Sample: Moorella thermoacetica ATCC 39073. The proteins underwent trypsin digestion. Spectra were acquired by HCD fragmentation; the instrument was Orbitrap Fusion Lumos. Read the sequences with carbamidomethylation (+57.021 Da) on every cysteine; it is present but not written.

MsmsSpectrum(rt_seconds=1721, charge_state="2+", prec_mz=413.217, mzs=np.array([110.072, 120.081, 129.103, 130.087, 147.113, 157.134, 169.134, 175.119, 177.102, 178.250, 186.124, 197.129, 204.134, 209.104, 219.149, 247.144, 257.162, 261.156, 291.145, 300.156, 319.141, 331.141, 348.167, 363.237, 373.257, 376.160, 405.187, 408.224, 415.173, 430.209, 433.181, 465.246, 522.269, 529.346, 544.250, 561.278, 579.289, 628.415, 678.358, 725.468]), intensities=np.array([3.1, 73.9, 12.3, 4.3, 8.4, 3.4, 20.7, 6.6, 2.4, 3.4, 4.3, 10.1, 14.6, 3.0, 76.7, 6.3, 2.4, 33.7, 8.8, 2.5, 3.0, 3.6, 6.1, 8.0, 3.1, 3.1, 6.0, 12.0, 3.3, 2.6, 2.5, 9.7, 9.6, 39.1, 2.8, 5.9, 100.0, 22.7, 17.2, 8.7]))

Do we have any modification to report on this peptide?
No, none.

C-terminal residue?
K, lysine.

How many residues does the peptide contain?
9 residues long.

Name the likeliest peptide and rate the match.
1) FVGGGFGGK: secure, 99%

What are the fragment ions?
y7 579.289
a2 219.149
imm F 120.081
y3 261.156
y8 678.358
y2 204.134
y1-H2O 129.103
y4 408.224
y5 465.246
y6 522.269
y1 147.113
b2 247.144
y1-NH3 130.087
y2-H2O 186.124
internal GGGF 319.141
Probably mixed in: VPVGVVVR, 2+, precursor 412.77. Ions: y1 175.119, b2 197.129, y3 373.257, y5 529.346, y6 628.415, y7 725.468